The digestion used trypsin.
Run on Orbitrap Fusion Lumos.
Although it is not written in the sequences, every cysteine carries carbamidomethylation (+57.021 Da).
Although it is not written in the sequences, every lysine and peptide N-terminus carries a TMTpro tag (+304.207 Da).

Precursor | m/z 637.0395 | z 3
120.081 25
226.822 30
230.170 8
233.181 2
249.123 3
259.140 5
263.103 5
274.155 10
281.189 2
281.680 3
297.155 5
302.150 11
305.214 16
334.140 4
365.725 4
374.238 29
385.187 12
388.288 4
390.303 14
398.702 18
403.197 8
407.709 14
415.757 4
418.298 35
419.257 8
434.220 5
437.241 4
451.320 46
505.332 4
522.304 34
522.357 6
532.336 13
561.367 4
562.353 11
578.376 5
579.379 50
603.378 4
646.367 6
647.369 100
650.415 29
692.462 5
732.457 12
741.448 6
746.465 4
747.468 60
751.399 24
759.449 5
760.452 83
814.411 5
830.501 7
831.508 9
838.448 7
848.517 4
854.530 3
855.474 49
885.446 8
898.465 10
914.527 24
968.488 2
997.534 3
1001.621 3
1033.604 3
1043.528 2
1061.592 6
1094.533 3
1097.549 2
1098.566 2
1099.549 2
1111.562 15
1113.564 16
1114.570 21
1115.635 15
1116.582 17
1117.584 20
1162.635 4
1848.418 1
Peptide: NLDLPGFTPAQK, probability 99%
Modifications: only the fixed ones
Formula: C75[13C]14H143N17[15N]4O24
Calculated monoisotopic mass: 1908.0966 Da
Precursor error: +0.0 ppm
Intensity explained: 54%
Bond coverage: 10 of 11
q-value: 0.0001
Neutral mass: 1908.097 Da
Order not shown by the fragments: P5-G6
Fragment ions:
mz,ion
120.081,Imm-F
249.123,internal-FT
281.680,y(2)-NH3++
297.155,internal-PAQ
302.150,internal-PGF
305.214,whole tag
365.725,y(4)-NH3++
374.238,y(4)++
403.197,internal-PGFT
415.757,y(5)-H2O++
419.257,b(1)+
451.320,y(1)+
532.336,b(2)+
561.367,y(2)-H2O+
562.353,y(2)-NH3+
579.379,y(2)+
647.369,b(3)+
650.415,y(3)+
732.457,a(4)+
747.468,y(4)+
760.452,b(4)+
830.501,y(5)-H2O+
848.517,y(5)+
914.527,b(6)+
1033.604,a(7)+
1061.592,b(7)+
1162.635,b(8)+